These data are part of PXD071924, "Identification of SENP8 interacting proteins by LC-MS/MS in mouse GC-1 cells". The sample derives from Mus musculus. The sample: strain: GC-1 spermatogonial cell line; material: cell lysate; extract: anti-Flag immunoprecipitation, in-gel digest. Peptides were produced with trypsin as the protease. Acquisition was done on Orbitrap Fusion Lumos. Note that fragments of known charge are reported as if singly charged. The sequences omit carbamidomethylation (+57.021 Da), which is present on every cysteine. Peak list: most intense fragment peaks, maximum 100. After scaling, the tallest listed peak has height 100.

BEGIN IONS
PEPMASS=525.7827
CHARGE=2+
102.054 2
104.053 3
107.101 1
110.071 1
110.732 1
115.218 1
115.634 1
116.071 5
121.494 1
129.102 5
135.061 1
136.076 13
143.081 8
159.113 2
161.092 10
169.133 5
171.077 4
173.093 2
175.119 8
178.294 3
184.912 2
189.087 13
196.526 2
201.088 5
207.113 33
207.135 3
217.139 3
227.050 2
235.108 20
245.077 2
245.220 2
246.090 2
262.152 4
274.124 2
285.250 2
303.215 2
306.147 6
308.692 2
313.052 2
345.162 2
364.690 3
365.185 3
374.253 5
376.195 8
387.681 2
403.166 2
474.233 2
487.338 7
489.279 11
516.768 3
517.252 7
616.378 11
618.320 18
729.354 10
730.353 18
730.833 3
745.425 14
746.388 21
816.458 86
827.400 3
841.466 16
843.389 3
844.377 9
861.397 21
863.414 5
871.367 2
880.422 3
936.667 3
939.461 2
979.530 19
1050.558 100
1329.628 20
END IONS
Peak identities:
175.119 → y1+
303.215 → y2+
374.253 → y3+
487.338 → y4+
616.378 → y5+
308.692 → y5++
745.425 → y6+
816.458 → y7+
979.530 → y8+
235.108 → b2+
306.147 → b3+
730.353 → b7-H2O+
207.113 → a2+
1050.558 → parent+
102.054 → imm. E
136.076 → imm. Y
Ranked matches:
* AYAEELAKR [confident]
Mods: none
Elemental formula: C46H75N13O15
Share of listed intensity explained: 55%
Precursor neutral mass: 1049.551 Da
Residues whose order the peaks leave open: none